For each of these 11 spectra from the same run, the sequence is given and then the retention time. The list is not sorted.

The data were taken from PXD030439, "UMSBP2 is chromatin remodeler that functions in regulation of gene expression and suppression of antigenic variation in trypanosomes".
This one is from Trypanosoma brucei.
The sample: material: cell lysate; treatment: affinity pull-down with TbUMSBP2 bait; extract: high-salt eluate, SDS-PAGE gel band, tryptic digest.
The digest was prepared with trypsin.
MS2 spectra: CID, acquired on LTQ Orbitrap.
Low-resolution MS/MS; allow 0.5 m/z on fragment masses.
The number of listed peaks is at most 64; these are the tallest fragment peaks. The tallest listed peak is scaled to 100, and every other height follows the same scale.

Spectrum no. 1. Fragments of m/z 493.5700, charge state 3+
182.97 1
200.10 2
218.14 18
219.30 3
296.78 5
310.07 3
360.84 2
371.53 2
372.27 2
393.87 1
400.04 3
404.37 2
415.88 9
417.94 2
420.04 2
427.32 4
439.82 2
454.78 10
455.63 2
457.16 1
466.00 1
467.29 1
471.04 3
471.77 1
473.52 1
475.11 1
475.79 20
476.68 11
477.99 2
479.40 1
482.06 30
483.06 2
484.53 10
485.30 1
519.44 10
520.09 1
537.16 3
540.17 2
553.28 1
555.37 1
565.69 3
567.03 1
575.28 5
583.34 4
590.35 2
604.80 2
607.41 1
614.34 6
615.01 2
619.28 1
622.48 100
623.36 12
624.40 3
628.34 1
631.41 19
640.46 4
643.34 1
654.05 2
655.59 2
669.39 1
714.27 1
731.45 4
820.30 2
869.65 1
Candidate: QANQETSQMKDAK
Certainty: very strong
Annotated peaks:
182.97 1 unassigned
200.10 2 unassigned
218.14 18 y2
219.30 3 unassigned
296.78 5 y5^2+
310.07 3 unassigned
360.84 2 unassigned
371.53 2 unassigned
372.27 2 unassigned
393.87 1 unassigned
400.04 3 unassigned
404.37 2 unassigned
415.88 9 unassigned
417.94 2 unassigned
420.04 2 unassigned
427.32 4 y11^3+
439.82 2 unassigned
454.78 10 y8^2+
455.63 2 unassigned
457.16 1 unassigned
466.00 1 unassigned
467.29 1 unassigned
471.04 3 unassigned
471.77 1 unassigned
473.52 1 unassigned
475.11 1 unassigned
475.79 20 unassigned
476.68 11 unassigned
477.99 2 unassigned
479.40 1 unassigned
482.06 30 unassigned
483.06 2 unassigned
484.53 10 unassigned
485.30 1 unassigned
519.44 10 y9^2+
520.09 1 unassigned
537.16 3 unassigned
540.17 2 unassigned
553.28 1 unassigned
555.37 1 unassigned
565.69 3 unassigned
567.03 1 unassigned
575.28 5 y5-NH3
583.34 4 y10^2+
590.35 2 unassigned
604.80 2 unassigned
607.41 1 unassigned
614.34 6 unassigned
615.01 2 unassigned
619.28 1 unassigned
622.48 100 b11-H2O^2+
623.36 12 unassigned
624.40 3 unassigned
628.34 1 unassigned
631.41 19 b11^2+ or y11-H2O^2+
640.46 4 y11^2+
643.34 1 unassigned
654.05 2 unassigned
655.59 2 unassigned
669.39 1 unassigned
714.27 1 unassigned
731.45 4 unassigned
820.30 2 unassigned
869.65 1 unassigned
RT (min): 12.9

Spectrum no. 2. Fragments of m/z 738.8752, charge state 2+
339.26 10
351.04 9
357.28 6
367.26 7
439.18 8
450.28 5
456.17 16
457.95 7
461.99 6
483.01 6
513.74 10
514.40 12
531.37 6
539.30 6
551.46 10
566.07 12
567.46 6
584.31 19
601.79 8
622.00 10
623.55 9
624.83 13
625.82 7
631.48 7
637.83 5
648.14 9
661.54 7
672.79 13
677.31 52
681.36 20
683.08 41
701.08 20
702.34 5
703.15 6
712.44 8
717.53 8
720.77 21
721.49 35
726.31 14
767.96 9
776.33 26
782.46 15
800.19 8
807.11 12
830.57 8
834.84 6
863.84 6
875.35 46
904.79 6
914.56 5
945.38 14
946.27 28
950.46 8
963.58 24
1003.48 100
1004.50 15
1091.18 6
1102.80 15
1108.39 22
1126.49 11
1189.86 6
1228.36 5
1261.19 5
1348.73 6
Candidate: ESSAVGAVVYYFGK
Certainty: very strong
Annotated peaks:
339.26 10 unassigned
351.04 9 y3
357.28 6 b4-H2O
367.26 7 unassigned
439.18 8 unassigned
450.28 5 unassigned
456.17 16 b5-H2O
457.95 7 unassigned
461.99 6 unassigned
483.01 6 unassigned
513.74 10 unassigned
514.40 12 y4
531.37 6 b6
539.30 6 unassigned
551.46 10 unassigned
566.07 12 unassigned
567.46 6 unassigned
584.31 19 b7-H2O
601.79 8 unassigned
622.00 10 y12-H2O^2+
623.55 9 unassigned
624.83 13 unassigned
625.82 7 unassigned
631.48 7 unassigned
637.83 5 unassigned
648.14 9 unassigned
661.54 7 unassigned
672.79 13 unassigned
677.31 52 y5
681.36 20 unassigned
683.08 41 unassigned
701.08 20 b8
702.34 5 unassigned
703.15 6 unassigned
712.44 8 unassigned
717.53 8 unassigned
720.77 21 unassigned
721.49 35 unassigned
726.31 14 unassigned
767.96 9 unassigned
776.33 26 y6
782.46 15 b9-H2O
800.19 8 b9
807.11 12 unassigned
830.57 8 unassigned
834.84 6 unassigned
863.84 6 unassigned
875.35 46 y7
904.79 6 unassigned
914.56 5 unassigned
945.38 14 b10-H2O
946.27 28 y8
950.46 8 unassigned
963.58 24 b10
1003.48 100 y9
1004.50 15 y9 isotope
1091.18 6 unassigned
1102.80 15 y10
1108.39 22 b11-H2O
1126.49 11 b11
1189.86 6 unassigned
1228.36 5 unassigned
1261.19 5 unassigned
1348.73 6 unassigned
RT (min): 36.6

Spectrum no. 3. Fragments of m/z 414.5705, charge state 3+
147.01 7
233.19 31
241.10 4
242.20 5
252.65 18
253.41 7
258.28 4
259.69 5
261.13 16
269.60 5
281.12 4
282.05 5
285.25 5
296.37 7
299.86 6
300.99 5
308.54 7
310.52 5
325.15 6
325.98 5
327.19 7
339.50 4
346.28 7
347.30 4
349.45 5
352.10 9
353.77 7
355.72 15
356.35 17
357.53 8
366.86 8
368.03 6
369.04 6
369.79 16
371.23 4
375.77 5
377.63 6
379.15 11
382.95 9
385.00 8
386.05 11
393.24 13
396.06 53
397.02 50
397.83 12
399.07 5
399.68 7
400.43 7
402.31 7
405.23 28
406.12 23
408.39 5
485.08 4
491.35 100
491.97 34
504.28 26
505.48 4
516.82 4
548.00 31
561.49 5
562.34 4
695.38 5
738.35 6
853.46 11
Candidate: FIKEYGPFLK
Certainty: very strong
Annotated peaks:
147.01 7 y1
233.19 31 a2
241.10 4 unassigned
242.20 5 y2-H2O
252.65 18 y4^2+
253.41 7 unassigned
258.28 4 unassigned
259.69 5 unassigned
261.13 16 b2
269.60 5 unassigned
281.12 4 y5^2+
282.05 5 unassigned
285.25 5 unassigned
296.37 7 unassigned
299.86 6 unassigned
300.99 5 unassigned
308.54 7 unassigned
310.52 5 unassigned
325.15 6 unassigned
325.98 5 unassigned
327.19 7 unassigned
339.50 4 unassigned
346.28 7 unassigned
347.30 4 unassigned
349.45 5 unassigned
352.10 9 unassigned
353.77 7 unassigned
355.72 15 unassigned
356.35 17 unassigned
357.53 8 unassigned
366.86 8 unassigned
368.03 6 unassigned
369.04 6 unassigned
369.79 16 b6^2+
371.23 4 b3-H2O
375.77 5 unassigned
377.63 6 unassigned
379.15 11 unassigned
382.95 9 unassigned
385.00 8 unassigned
386.05 11 unassigned
393.24 13 unassigned
396.06 53 unassigned
397.02 50 unassigned
397.83 12 unassigned
399.07 5 unassigned
399.68 7 unassigned
400.43 7 unassigned
402.31 7 unassigned
405.23 28 unassigned
406.12 23 unassigned
408.39 5 unassigned
485.08 4 unassigned
491.35 100 y8^2+
491.97 34 b8^2+
504.28 26 y4
505.48 4 unassigned
516.82 4 unassigned
548.00 31 y9^2+
561.49 5 unassigned
562.34 4 unassigned
695.38 5 unassigned
738.35 6 b6
853.46 11 y7
RT (min): 29.9

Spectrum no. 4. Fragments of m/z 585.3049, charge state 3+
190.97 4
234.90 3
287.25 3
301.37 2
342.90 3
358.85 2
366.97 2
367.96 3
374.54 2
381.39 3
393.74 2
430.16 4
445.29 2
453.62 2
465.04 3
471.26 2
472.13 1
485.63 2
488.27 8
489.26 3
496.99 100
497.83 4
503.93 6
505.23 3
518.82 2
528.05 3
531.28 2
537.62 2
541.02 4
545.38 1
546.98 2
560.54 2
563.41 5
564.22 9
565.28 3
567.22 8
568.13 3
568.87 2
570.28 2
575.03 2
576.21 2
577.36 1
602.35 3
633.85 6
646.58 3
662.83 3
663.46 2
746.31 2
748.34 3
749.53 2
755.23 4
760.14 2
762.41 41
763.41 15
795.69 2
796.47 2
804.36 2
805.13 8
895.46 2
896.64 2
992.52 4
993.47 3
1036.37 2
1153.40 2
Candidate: LRDYDVPFM(+15.99)INQVK
Certainty: very strong
Annotated peaks:
190.97 4 unassigned
234.90 3 unassigned
287.25 3 unassigned
301.37 2 unassigned
342.90 3 unassigned
358.85 2 unassigned
366.97 2 unassigned
367.96 3 unassigned
374.54 2 unassigned
381.39 3 unassigned
393.74 2 unassigned
430.16 4 b7^2+
445.29 2 unassigned
453.62 2 unassigned
465.04 3 unassigned
471.26 2 unassigned
472.13 1 unassigned
485.63 2 unassigned
488.27 8 y4
489.26 3 y4 isotope
496.99 100 y8^2+
497.83 4 unassigned
503.93 6 b8^2+
505.23 3 unassigned
518.82 2 unassigned
528.05 3 unassigned
531.28 2 unassigned
537.62 2 unassigned
541.02 4 unassigned
545.38 1 unassigned
546.98 2 unassigned
560.54 2 unassigned
563.41 5 unassigned
564.22 9 unassigned
565.28 3 unassigned
567.22 8 unassigned
568.13 3 unassigned
568.87 2 unassigned
570.28 2 unassigned
575.03 2 unassigned
576.21 2 unassigned
577.36 1 unassigned
602.35 3 unassigned
633.85 6 b10^2+
646.58 3 unassigned
662.83 3 unassigned
663.46 2 b5
746.31 2 unassigned
748.34 3 y6
749.53 2 unassigned
755.23 4 unassigned
760.14 2 unassigned
762.41 41 b6
763.41 15 b6 isotope
795.69 2 unassigned
796.47 2 unassigned
804.36 2 b13^2+
805.13 8 unassigned
895.46 2 unassigned
896.64 2 unassigned
992.52 4 y8
993.47 3 unassigned
1036.37 2 unassigned
1153.40 2 unassigned
RT (min): 31.3

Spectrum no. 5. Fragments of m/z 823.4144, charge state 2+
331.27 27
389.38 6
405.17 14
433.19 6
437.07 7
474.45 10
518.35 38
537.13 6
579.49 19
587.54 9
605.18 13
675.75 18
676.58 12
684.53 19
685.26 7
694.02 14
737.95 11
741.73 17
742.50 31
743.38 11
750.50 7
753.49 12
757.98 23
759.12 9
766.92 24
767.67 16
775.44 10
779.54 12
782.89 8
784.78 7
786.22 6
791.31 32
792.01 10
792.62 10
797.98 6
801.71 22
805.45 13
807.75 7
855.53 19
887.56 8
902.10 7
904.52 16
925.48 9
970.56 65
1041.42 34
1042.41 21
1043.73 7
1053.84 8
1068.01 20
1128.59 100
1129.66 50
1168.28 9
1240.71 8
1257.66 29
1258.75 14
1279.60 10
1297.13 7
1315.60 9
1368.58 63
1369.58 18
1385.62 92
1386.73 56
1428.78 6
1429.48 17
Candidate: IM(+15.99)QESADIYTFIAK
Certainty: very strong
Annotated peaks:
331.27 27 y3
389.38 6 b3
405.17 14 unassigned
433.19 6 unassigned
437.07 7 unassigned
474.45 10 unassigned
518.35 38 b4
537.13 6 unassigned
579.49 19 y5
587.54 9 unassigned
605.18 13 b5
675.75 18 unassigned
676.58 12 unassigned
684.53 19 y12-H2O^2+
685.26 7 unassigned
694.02 14 unassigned
737.95 11 unassigned
741.73 17 unassigned
742.50 31 y6
743.38 11 y6 isotope
750.50 7 unassigned
753.49 12 unassigned
757.98 23 unassigned
759.12 9 unassigned
766.92 24 y13^2+
767.67 16 unassigned
775.44 10 unassigned
779.54 12 unassigned
782.89 8 unassigned
784.78 7 unassigned
786.22 6 unassigned
791.31 32 b7
792.01 10 unassigned
792.62 10 unassigned
797.98 6 unassigned
801.71 22 unassigned
805.45 13 unassigned
807.75 7 unassigned
855.53 19 y7
887.56 8 b8-NH3
902.10 7 unassigned
904.52 16 b8
925.48 9 unassigned
970.56 65 y8
1041.42 34 y9
1042.41 21 y9 isotope
1043.73 7 unassigned
1053.84 8 unassigned
1068.01 20 unassigned
1128.59 100 y10
1129.66 50 y10 isotope
1168.28 9 unassigned
1240.71 8 y11-NH3
1257.66 29 y11
1258.75 14 y11 isotope
1279.60 10 unassigned
1297.13 7 unassigned
1315.60 9 b11
1368.58 63 unassigned
1369.58 18 unassigned
1385.62 92 y12
1386.73 56 y12 isotope
1428.78 6 b12
1429.48 17 unassigned
RT (min): 34.3

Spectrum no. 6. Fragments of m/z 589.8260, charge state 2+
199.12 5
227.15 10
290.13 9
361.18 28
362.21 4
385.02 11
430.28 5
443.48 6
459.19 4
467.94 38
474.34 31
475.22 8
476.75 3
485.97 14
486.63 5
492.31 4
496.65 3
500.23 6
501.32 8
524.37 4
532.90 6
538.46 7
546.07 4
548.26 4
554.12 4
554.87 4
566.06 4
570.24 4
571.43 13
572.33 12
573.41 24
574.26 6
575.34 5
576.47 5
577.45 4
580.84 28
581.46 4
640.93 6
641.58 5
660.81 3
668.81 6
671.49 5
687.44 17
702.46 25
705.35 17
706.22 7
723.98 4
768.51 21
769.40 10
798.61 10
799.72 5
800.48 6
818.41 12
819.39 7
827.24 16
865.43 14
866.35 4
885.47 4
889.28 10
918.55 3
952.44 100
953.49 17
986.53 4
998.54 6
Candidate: LLSYEVIADR
Certainty: very strong
Annotated peaks:
199.12 5 a2
227.15 10 b2
290.13 9 y2
361.18 28 y3
362.21 4 y3 isotope
385.02 11 unassigned
430.28 5 unassigned
443.48 6 unassigned
459.19 4 b4-H2O
467.94 38 y8-H2O^2+
474.34 31 y4
475.22 8 y4 isotope
476.75 3 y8^2+
485.97 14 unassigned
486.63 5 unassigned
492.31 4 unassigned
496.65 3 unassigned
500.23 6 unassigned
501.32 8 unassigned
524.37 4 unassigned
532.90 6 unassigned
538.46 7 unassigned
546.07 4 unassigned
548.26 4 unassigned
554.12 4 unassigned
554.87 4 unassigned
566.06 4 unassigned
570.24 4 unassigned
571.43 13 unassigned
572.33 12 unassigned
573.41 24 y5
574.26 6 y5 isotope
575.34 5 unassigned
576.47 5 unassigned
577.45 4 unassigned
580.84 28 p-H2O^2+
581.46 4 unassigned
640.93 6 unassigned
641.58 5 unassigned
660.81 3 unassigned
668.81 6 unassigned
671.49 5 unassigned
687.44 17 b6-H2O
702.46 25 y6
705.35 17 b6
706.22 7 b6 isotope
723.98 4 unassigned
768.51 21 unassigned
769.40 10 unassigned
798.61 10 unassigned
799.72 5 unassigned
800.48 6 b7-H2O
818.41 12 b7
819.39 7 b7 isotope
827.24 16 unassigned
865.43 14 y7
866.35 4 y7 isotope
885.47 4 unassigned
889.28 10 unassigned
918.55 3 unassigned
952.44 100 y8
953.49 17 y8 isotope
986.53 4 b9-H2O
998.54 6 unassigned
RT (min): 30.5

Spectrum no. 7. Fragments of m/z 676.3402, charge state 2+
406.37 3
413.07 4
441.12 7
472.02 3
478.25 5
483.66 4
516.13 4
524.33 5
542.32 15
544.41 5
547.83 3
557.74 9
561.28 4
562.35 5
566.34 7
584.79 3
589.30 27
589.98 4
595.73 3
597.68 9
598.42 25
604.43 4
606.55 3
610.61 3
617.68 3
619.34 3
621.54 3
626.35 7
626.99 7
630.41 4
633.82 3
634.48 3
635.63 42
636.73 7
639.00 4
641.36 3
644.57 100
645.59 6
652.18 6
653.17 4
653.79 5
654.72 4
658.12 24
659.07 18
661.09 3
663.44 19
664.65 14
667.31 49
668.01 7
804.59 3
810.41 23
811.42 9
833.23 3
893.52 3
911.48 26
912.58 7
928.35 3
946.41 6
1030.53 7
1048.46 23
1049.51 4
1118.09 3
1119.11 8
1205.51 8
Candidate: GVM(+15.99)HTFGSLTASK
Certainty: very strong
Annotated peaks:
406.37 3 unassigned
413.07 4 a4
441.12 7 b4
472.02 3 unassigned
478.25 5 unassigned
483.66 4 unassigned
516.13 4 unassigned
524.33 5 unassigned
542.32 15 b5
544.41 5 unassigned
547.83 3 unassigned
557.74 9 unassigned
561.28 4 unassigned
562.35 5 unassigned
566.34 7 unassigned
584.79 3 unassigned
589.30 27 y6-NH3 or y11-H2O^2+
589.98 4 unassigned
595.73 3 unassigned
597.68 9 unassigned
598.42 25 y11^2+
604.43 4 unassigned
606.55 3 unassigned
610.61 3 unassigned
617.68 3 unassigned
619.34 3 unassigned
621.54 3 unassigned
626.35 7 unassigned
626.99 7 unassigned
630.41 4 unassigned
633.82 3 unassigned
634.48 3 unassigned
635.63 42 unassigned
636.73 7 unassigned
639.00 4 unassigned
641.36 3 unassigned
644.57 100 unassigned
645.59 6 unassigned
652.18 6 unassigned
653.17 4 unassigned
653.79 5 unassigned
654.72 4 unassigned
658.12 24 unassigned
659.07 18 unassigned
661.09 3 unassigned
663.44 19 y7
664.65 14 unassigned
667.31 49 p-H2O^2+
668.01 7 unassigned
804.59 3 unassigned
810.41 23 y8
811.42 9 y8 isotope
833.23 3 unassigned
893.52 3 y9-H2O
911.48 26 y9
912.58 7 y9 isotope
928.35 3 b9-H2O
946.41 6 b9
1030.53 7 y10-H2O
1048.46 23 y10
1049.51 4 y10 isotope
1118.09 3 unassigned
1119.11 8 unassigned
1205.51 8 b12
RT (min): 22.6

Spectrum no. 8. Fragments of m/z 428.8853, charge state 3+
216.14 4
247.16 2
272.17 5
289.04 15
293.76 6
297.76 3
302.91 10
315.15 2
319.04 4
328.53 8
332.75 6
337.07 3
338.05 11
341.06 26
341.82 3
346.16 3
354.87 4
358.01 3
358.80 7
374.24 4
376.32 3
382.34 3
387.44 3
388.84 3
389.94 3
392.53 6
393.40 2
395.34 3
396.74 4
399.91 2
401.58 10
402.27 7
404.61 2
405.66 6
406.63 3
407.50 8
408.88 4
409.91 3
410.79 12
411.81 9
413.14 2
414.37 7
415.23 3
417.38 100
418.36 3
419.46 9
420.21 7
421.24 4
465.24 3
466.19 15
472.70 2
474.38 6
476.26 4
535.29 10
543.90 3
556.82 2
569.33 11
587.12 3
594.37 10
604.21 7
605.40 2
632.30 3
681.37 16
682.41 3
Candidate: SKM(+15.99)LQSQQYR
Certainty: very strong
Annotated peaks:
216.14 4 b2
247.16 2 unassigned
272.17 5 unassigned
289.04 15 unassigned
293.76 6 unassigned
297.76 3 unassigned
302.91 10 b5^2+
315.15 2 unassigned
319.04 4 unassigned
328.53 8 unassigned
332.75 6 unassigned
337.07 3 unassigned
338.05 11 y2
341.06 26 y5^2+
341.82 3 unassigned
346.16 3 unassigned
354.87 4 unassigned
358.01 3 unassigned
358.80 7 unassigned
374.24 4 unassigned
376.32 3 unassigned
382.34 3 unassigned
387.44 3 unassigned
388.84 3 unassigned
389.94 3 unassigned
392.53 6 unassigned
393.40 2 unassigned
395.34 3 unassigned
396.74 4 unassigned
399.91 2 unassigned
401.58 10 unassigned
402.27 7 unassigned
404.61 2 unassigned
405.66 6 unassigned
406.63 3 unassigned
407.50 8 unassigned
408.88 4 unassigned
409.91 3 unassigned
410.79 12 unassigned
411.81 9 unassigned
413.14 2 unassigned
414.37 7 unassigned
415.23 3 unassigned
417.38 100 unassigned
418.36 3 unassigned
419.46 9 unassigned
420.21 7 unassigned
421.24 4 unassigned
465.24 3 unassigned
466.19 15 y3
472.70 2 unassigned
474.38 6 unassigned
476.26 4 b4
535.29 10 y8^2+
543.90 3 unassigned
556.82 2 unassigned
569.33 11 unassigned
587.12 3 unassigned
594.37 10 y4
604.21 7 b5
605.40 2 b5 isotope
632.30 3 unassigned
681.37 16 y5
682.41 3 y5 isotope
RT (min): 14.4

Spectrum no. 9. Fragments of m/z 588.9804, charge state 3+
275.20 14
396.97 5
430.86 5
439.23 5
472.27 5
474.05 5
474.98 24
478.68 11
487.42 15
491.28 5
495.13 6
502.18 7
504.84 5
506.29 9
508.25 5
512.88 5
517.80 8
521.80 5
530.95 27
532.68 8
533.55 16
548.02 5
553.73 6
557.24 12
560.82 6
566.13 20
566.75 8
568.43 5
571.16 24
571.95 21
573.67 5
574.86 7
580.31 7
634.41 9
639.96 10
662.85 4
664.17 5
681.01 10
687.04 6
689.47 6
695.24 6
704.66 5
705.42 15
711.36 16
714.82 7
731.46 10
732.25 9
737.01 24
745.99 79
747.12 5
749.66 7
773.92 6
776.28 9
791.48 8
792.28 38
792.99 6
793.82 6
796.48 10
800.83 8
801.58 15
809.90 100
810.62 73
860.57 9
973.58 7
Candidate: KQFTPEEISAM(+15.99)VLQK
Certainty: very strong
Annotated peaks:
275.20 14 y2
396.97 5 y7^2+
430.86 5 b7^2+
439.23 5 unassigned
472.27 5 unassigned
474.05 5 unassigned
474.98 24 unassigned
478.68 11 unassigned
487.42 15 y4
491.28 5 unassigned
495.13 6 unassigned
502.18 7 unassigned
504.84 5 unassigned
506.29 9 unassigned
508.25 5 unassigned
512.88 5 unassigned
517.80 8 y9^2+
521.80 5 unassigned
530.95 27 b9^2+
532.68 8 unassigned
533.55 16 unassigned
548.02 5 unassigned
553.73 6 unassigned
557.24 12 unassigned
560.82 6 unassigned
566.13 20 unassigned
566.75 8 unassigned
568.43 5 unassigned
571.16 24 unassigned
571.95 21 unassigned
573.67 5 unassigned
574.86 7 unassigned
580.31 7 unassigned
634.41 9 y5
639.96 10 b11^2+
662.85 4 unassigned
664.17 5 unassigned
681.01 10 unassigned
687.04 6 unassigned
689.47 6 b12^2+
695.24 6 unassigned
704.66 5 unassigned
705.42 15 y6
711.36 16 unassigned
714.82 7 unassigned
731.46 10 b6
732.25 9 unassigned
737.01 24 b13-H2O^2+
745.99 79 b13^2+
747.12 5 unassigned
749.66 7 unassigned
773.92 6 unassigned
776.28 9 unassigned
791.48 8 unassigned
792.28 38 y7
792.99 6 unassigned
793.82 6 unassigned
796.48 10 unassigned
800.83 8 unassigned
801.58 15 unassigned
809.90 100 b14^2+
810.62 73 unassigned
860.57 9 b7
973.58 7 b8
RT (min): 31.2

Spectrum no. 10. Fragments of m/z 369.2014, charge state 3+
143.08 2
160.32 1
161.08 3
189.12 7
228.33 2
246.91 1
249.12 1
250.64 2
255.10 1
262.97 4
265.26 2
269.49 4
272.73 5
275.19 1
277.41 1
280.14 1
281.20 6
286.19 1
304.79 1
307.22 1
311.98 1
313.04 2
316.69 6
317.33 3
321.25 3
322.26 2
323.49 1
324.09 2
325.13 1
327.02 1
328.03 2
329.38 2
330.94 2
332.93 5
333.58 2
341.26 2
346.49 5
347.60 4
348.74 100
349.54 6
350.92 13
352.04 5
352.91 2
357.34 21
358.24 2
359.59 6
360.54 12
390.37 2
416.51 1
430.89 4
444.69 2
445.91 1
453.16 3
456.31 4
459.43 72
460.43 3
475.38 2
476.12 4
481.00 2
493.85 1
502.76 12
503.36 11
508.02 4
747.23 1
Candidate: TSGIDLSKER
Certainty: very strong
Annotated peaks:
143.08 2 unassigned
160.32 1 unassigned
161.08 3 a2
189.12 7 b2
228.33 2 unassigned
246.91 1 unassigned
249.12 1 unassigned
250.64 2 unassigned
255.10 1 unassigned
262.97 4 unassigned
265.26 2 unassigned
269.49 4 unassigned
272.73 5 unassigned
275.19 1 unassigned
277.41 1 unassigned
280.14 1 unassigned
281.20 6 unassigned
286.19 1 unassigned
304.79 1 unassigned
307.22 1 unassigned
311.98 1 unassigned
313.04 2 unassigned
316.69 6 y5^2+
317.33 3 unassigned
321.25 3 unassigned
322.26 2 unassigned
323.49 1 unassigned
324.09 2 unassigned
325.13 1 unassigned
327.02 1 unassigned
328.03 2 unassigned
329.38 2 unassigned
330.94 2 unassigned
332.93 5 unassigned
333.58 2 unassigned
341.26 2 unassigned
346.49 5 unassigned
347.60 4 unassigned
348.74 100 unassigned
349.54 6 unassigned
350.92 13 unassigned
352.04 5 unassigned
352.91 2 unassigned
357.34 21 unassigned
358.24 2 unassigned
359.59 6 unassigned
360.54 12 unassigned
390.37 2 unassigned
416.51 1 unassigned
430.89 4 y7^2+
444.69 2 unassigned
445.91 1 unassigned
453.16 3 unassigned
456.31 4 unassigned
459.43 72 y8^2+
460.43 3 unassigned
475.38 2 unassigned
476.12 4 unassigned
481.00 2 unassigned
493.85 1 unassigned
502.76 12 y9^2+
503.36 11 unassigned
508.02 4 unassigned
747.23 1 unassigned
RT (min): 19.1

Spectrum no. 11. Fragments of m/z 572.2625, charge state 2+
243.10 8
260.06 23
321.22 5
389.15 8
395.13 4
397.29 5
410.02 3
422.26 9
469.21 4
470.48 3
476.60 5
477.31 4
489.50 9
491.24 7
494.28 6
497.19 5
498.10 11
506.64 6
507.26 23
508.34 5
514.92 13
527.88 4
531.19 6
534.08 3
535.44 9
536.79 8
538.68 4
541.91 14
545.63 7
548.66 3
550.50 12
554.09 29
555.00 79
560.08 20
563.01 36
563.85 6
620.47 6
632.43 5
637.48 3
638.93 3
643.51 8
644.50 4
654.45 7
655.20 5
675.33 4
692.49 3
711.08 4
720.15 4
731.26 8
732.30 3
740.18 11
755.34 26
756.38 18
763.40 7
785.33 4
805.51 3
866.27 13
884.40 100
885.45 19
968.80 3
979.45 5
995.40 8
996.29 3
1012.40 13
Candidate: MQETFWSSK
Certainty: very strong
Annotated peaks:
243.10 8 b2-NH3
260.06 23 b2
321.22 5 y3
389.15 8 b3
395.13 4 unassigned
397.29 5 unassigned
410.02 3 unassigned
422.26 9 unassigned
469.21 4 unassigned
470.48 3 unassigned
476.60 5 unassigned
477.31 4 unassigned
489.50 9 unassigned
491.24 7 unassigned
494.28 6 unassigned
497.19 5 unassigned
498.10 11 unassigned
506.64 6 unassigned
507.26 23 y4
508.34 5 y4 isotope
514.92 13 unassigned
527.88 4 unassigned
531.19 6 unassigned
534.08 3 unassigned
535.44 9 unassigned
536.79 8 unassigned
538.68 4 unassigned
541.91 14 unassigned
545.63 7 unassigned
548.66 3 unassigned
550.50 12 unassigned
554.09 29 unassigned
555.00 79 unassigned
560.08 20 unassigned
563.01 36 p-H2O^2+
563.85 6 unassigned
620.47 6 unassigned
632.43 5 unassigned
637.48 3 unassigned
638.93 3 unassigned
643.51 8 unassigned
644.50 4 unassigned
654.45 7 unassigned
655.20 5 unassigned
675.33 4 unassigned
692.49 3 unassigned
711.08 4 unassigned
720.15 4 unassigned
731.26 8 unassigned
732.30 3 unassigned
740.18 11 unassigned
755.34 26 y6
756.38 18 unassigned
763.40 7 unassigned
785.33 4 unassigned
805.51 3 unassigned
866.27 13 unassigned
884.40 100 y7
885.45 19 y7 isotope
968.80 3 unassigned
979.45 5 b8-H2O
995.40 8 y8-NH3
996.29 3 y8-NH3 isotope
1012.40 13 y8
RT (min): 28.0